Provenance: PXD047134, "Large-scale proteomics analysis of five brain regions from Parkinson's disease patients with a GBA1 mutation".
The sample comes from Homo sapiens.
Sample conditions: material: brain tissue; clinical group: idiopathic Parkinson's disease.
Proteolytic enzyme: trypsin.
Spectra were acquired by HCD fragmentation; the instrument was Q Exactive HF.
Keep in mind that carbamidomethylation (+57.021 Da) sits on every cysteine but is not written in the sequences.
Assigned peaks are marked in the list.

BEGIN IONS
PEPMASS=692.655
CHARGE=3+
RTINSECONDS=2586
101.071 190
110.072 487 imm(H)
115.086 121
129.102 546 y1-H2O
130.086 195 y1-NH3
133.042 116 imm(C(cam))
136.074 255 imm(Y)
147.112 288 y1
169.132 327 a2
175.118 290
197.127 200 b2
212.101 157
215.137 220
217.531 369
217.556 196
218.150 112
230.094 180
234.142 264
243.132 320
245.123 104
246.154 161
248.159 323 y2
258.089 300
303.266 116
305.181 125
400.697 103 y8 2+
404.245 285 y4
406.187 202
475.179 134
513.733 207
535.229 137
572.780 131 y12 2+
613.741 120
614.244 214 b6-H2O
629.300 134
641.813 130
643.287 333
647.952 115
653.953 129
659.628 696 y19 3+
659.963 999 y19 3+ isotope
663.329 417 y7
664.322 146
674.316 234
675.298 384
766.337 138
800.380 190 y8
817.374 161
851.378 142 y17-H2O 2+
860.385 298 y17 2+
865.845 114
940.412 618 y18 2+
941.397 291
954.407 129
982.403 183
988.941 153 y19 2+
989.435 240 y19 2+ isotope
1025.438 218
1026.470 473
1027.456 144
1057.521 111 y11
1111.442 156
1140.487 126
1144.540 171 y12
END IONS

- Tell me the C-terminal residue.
  Residue: lysine (K).

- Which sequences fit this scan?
  VPCSTSYHSSGLHSGDGVTK, 0.99